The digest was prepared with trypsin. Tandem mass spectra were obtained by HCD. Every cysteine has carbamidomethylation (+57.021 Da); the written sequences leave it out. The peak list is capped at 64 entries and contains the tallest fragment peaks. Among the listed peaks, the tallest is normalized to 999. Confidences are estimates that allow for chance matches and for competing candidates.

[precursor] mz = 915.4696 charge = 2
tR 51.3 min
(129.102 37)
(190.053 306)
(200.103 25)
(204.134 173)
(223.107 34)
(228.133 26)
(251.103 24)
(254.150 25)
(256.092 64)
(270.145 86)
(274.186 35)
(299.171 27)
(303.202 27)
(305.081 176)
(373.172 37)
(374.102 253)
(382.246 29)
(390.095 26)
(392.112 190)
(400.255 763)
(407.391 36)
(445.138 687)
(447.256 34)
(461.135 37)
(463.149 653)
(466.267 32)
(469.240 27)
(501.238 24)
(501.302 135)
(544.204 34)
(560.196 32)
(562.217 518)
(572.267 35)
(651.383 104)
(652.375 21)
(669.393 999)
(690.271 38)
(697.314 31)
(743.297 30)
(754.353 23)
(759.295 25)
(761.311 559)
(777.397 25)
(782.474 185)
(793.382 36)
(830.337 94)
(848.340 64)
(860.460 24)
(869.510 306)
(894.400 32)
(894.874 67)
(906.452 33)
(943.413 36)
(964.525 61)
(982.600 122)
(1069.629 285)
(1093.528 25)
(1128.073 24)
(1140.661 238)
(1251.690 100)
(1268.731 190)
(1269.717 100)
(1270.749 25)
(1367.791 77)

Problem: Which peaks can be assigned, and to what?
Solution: 204.134 y2, 303.202 y3, 400.255 y4, 501.302 y5, 669.393 y7, 782.474 y8, 869.510 y9, 982.600 y10, 1069.629 y11, 1140.661 y12, 1268.731 y13, 1367.791 y14, 190.053 b1, 305.081 b2, 392.112 b3, 463.149 b4, 562.217 b5, 690.271 b6, 761.311 b7, 848.340 b8, 129.102 y1-H2O, 382.246 y4-H2O, 651.383 y7-H2O, 1251.690 y13-NH3, 374.102 b3-H2O, 445.138 b4-H2O, 544.204 b5-H2O, 697.314 b7-CH4SO, 743.297 b7-H2O, 830.337 b8-H2O, 943.413 b9-H2O, 200.103 int(QA), 228.133 int(VQ), 254.150 int(PVG), 270.145 int(PAT), 299.171 int(AVQ), 373.172 int(DSAV), 466.267 int(PATPV)

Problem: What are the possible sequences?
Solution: [Acetyl]-M[Oxidation]DSAVQASLSLPATPVGK, probability 99%